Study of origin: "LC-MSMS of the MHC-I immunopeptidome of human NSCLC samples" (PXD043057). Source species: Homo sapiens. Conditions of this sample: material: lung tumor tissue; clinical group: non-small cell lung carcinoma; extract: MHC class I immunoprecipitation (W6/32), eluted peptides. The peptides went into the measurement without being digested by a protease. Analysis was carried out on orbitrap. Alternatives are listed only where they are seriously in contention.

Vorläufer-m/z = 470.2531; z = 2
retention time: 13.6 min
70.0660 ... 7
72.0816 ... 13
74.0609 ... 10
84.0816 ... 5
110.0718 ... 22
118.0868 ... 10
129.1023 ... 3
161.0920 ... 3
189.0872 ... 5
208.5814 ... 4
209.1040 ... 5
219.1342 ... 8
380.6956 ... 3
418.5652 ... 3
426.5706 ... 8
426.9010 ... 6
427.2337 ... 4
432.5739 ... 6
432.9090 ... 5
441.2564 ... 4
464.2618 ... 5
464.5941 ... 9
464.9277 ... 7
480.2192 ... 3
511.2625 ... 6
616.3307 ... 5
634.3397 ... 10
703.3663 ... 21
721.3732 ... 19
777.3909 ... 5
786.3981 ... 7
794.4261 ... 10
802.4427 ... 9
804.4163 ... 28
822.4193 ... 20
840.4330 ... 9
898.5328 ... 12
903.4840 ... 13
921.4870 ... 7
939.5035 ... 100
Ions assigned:
y1 +V	118.0868
y2 +T	219.1342
y8	802.4427
b2 +HA	209.1040
b6	634.3397
b7 +S	721.3732
b8 +T	822.4193
b6-H2O	616.3307
b7-H2O	703.3663
b8-H2O	804.4163
a8	794.4261
prec	939.5035
internal-TS-CO	161.0920
internal-TS	189.0872
immonium P	70.0660
immonium V	72.0816
immonium T	74.0609
immonium H	110.0718
Sequences that fit:
1. HARPATSTV | very high, 99%
Modifications: none | Theoretical neutral mass: 938.4934 Da | Precursor mass error: -1.8 ppm | Explained intensity: 69% | Protein's organism: Homo sapiens | Measured neutral mass: 938.492 Da | Residues whose order the peaks leave open: R3-T6